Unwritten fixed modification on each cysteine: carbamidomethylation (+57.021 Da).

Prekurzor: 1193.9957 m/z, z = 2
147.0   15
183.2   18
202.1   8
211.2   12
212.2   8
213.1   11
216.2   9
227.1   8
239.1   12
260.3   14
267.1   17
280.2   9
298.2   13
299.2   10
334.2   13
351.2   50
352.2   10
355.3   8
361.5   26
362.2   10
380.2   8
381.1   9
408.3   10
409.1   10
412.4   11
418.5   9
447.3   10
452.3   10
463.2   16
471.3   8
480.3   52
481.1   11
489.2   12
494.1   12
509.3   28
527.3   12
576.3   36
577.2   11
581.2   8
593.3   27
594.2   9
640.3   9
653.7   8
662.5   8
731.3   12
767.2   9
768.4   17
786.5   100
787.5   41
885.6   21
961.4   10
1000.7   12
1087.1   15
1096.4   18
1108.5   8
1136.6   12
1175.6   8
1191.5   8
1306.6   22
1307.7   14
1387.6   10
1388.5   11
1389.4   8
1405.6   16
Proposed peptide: VNHELS(+79.97)S(+79.97)DDDDDVPLSQTLK (firm, 99%)
Matched intensity: 54%
Organism: Saccharomyces cerevisiae
Ions assigned: 147.0 y(1), 260.3 y(2), 334.2 b(3)-NH3, 351.2 b(3), 352.2 b(3) isotope, 361.5 y(3), 452.3 a(4), 463.2 b(4)-NH3, 471.3 y(4)-H2O, 480.3 b(4), 481.1 b(4) isotope, 489.2 y(4), 576.3 y(5), 577.2 y(5) isotope, 593.3 b(5), 594.2 b(5) isotope, 662.5 b(6)-H3PO4, 768.4 y(7)-H2O, 786.5 y(7), 787.5 y(7) isotope, 885.6 y(8), 1000.7 y(9), 1387.6 b(11), 1388.5 b(11) isotope

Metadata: Sample source (organism): Saccharomyces cerevisiae. Proteins were digested with trypsin. MS/MS acquired on Orbitrap Fusion Lumos. Fragment m/z values are accurate only to about 0.5.